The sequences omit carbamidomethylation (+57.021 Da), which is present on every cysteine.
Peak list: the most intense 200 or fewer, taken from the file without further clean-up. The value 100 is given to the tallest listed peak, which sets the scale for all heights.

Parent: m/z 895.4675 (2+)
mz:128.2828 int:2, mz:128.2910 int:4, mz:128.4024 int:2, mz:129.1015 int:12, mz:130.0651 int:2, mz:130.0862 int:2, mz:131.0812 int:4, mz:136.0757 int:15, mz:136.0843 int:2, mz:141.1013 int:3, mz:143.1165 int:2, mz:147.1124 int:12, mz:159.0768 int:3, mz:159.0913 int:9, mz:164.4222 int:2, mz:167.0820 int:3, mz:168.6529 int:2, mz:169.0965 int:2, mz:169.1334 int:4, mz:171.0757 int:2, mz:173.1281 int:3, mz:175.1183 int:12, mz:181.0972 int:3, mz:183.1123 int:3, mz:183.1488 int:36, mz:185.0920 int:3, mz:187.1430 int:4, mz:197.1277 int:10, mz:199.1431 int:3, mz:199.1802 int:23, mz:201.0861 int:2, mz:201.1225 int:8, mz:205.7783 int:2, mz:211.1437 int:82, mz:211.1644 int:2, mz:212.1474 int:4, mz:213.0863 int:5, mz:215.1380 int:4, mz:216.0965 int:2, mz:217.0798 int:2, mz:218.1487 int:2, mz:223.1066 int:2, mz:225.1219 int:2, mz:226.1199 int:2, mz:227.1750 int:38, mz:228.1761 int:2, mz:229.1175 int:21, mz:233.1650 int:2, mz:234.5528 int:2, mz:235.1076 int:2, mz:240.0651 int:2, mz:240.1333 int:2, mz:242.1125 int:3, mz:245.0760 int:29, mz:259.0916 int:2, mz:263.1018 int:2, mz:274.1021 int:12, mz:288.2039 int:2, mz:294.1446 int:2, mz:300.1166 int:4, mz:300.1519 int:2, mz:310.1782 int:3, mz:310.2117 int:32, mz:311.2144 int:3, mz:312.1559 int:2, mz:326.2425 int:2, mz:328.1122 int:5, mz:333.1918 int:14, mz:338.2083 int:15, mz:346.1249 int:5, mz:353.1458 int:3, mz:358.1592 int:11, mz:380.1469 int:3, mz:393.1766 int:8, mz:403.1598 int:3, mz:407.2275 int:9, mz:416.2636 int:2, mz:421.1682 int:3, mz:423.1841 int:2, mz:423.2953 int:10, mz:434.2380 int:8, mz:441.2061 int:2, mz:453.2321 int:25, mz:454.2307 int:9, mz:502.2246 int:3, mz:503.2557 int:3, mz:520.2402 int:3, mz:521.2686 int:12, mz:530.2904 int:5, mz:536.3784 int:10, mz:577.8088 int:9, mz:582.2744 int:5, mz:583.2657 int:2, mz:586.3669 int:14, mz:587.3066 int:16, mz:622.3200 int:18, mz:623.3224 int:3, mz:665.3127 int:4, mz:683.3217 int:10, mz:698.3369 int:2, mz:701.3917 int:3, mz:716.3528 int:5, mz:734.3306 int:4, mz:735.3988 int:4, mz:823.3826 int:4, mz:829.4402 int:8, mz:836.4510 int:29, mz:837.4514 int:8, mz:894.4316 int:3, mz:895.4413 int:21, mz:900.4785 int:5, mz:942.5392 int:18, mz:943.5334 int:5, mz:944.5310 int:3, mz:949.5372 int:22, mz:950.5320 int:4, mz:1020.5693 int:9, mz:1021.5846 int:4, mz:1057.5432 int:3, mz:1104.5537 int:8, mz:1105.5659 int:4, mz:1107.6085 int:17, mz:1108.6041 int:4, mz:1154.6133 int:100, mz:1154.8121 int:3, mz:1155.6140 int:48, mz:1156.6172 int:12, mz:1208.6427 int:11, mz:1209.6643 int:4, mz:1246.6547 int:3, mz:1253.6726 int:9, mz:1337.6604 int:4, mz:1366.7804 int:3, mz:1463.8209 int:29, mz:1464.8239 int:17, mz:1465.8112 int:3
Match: (pyro)-QLLDETSAITLTSTWK (confident)
Modifications: cyclisation to pyroglutamate on the N-terminus | Theoretical neutral mass: 1788.9145 Da | Matched intensity: 28% | Bond coverage: 14 of 15 | Organism: Homo sapiens | Neutral mass: 1788.920 Da
Marked peaks: 147.11 -> y1 | 333.19 -> y2 | 434.24 -> y3 | 521.27 -> y4 | 622.32 -> y5 | 735.40 -> y6 | 836.45 -> y7 | 949.54 -> y8 | 1020.57 -> y9 | 1107.61 -> y10 | 1208.64 -> y11 | 225.12 -> b2 | 338.21 -> b3 | 453.23 -> b4 | 582.27 -> b5 | 683.32 -> b6 | 129.10 -> y1-H2O | 130.09 -> y1-NH3 | 503.26 -> y4-H2O | 665.31 -> b6-H2O | 823.38 -> b8-H2O | 197.13 -> a2 | 310.21 -> a3 | 328.11 -> int DET-H2O | 346.12 -> int DET | 358.16 -> int LDE | 159.09 -> imm(W) | 311.21 -> a3+i | 623.32 -> y5+i | 837.45 -> y7+i | 950.53 -> y8+i | 1108.60 -> y10+i
Likely co-fragmented peptide: LLVPLVPDLQDVAQLR [z=2] - 175.12 -> y1 | 227.18 -> b2 | 288.20 -> y2 | 326.24 -> b3 | 416.26 -> y3 | 423.30 -> b4 | 536.38 -> b5 | 586.37 -> y5 | 701.39 -> y6 | 942.54 -> y8 | 1154.61 -> y10 | 1253.67 -> y11 | 1463.82 -> y13

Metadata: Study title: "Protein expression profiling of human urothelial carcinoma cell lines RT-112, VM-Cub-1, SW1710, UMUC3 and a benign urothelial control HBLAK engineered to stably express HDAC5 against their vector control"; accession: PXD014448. Origin (species): Homo sapiens. Sample conditions: strain: HBLAK; material: cultured cells; genotype: empty vector control; health: benign urothelial; medium: CnT-Prime epithelial culture medium. Proteolysis: trypsin. Fragmentation: HCD; instrument: Q Exactive.